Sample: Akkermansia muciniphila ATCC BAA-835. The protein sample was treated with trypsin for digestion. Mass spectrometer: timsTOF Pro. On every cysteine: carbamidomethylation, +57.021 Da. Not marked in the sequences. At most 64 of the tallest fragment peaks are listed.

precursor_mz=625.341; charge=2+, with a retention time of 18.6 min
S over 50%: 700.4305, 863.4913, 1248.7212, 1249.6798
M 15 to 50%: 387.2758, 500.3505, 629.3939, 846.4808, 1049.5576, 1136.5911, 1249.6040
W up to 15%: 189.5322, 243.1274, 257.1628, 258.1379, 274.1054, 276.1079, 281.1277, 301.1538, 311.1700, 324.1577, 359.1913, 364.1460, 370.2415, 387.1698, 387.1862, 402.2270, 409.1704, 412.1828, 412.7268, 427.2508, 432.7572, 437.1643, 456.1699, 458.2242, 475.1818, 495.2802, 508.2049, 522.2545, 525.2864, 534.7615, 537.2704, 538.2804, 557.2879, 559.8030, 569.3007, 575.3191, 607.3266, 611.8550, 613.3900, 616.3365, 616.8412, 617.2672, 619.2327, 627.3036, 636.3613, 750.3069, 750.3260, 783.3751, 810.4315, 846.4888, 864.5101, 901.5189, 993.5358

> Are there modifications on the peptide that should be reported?
No modifications to list.

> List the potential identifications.
ISGEYAELLVR, 0.99

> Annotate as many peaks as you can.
{"257.1628": "y2-17", "359.1913": "a4", "364.1460": "internal EYA", "370.2415": "y3-17", "387.1862": "b4", "387.2758": "y3", "427.2508": "internal AELL", "437.1643": "internal SGEY", "500.3505": "y4", "525.2864": "y9(2+)", "616.3365": "p-18(2+)", "616.8412": "p-18(2+)+i", "629.3939": "y5", "700.4305": "y6", "750.3260": "b7", "863.4913": "y7", "1049.5576": "y9", "1136.5911": "y10", "1249.6798": "p"}

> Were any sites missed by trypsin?
Zero missed sites.

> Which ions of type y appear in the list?
y3, y4, y5, y6, y7, y9 and y10.